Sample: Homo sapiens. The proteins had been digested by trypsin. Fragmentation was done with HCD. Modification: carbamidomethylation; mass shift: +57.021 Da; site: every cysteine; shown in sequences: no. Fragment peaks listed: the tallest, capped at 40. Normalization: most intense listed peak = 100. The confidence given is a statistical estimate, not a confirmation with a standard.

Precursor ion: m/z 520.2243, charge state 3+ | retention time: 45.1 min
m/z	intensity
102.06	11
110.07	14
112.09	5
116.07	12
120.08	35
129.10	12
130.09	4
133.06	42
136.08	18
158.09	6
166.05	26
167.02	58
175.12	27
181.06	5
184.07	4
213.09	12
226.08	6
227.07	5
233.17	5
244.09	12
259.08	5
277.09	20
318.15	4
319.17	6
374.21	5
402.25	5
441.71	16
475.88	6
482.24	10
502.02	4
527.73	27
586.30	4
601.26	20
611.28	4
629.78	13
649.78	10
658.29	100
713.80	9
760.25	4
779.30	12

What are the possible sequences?
- DQGGFGDRN[Deamidated]EYGSR, 99%

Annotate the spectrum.
102.06 immonium E
112.09 immonium R-NH3
120.08 immonium F
136.08 immonium Y
158.09 y1-NH3
175.12 y1
226.08 b2-H2O
227.07 b2-NH3
244.09 b2
319.17 y3
441.71 y7++
482.24 y4
527.73 y9++
601.26 y10++
611.28 y5
629.78 y11++
649.78 y12-NH3++
658.29 y12++
713.80 y13-NH3++

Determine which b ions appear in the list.
b2.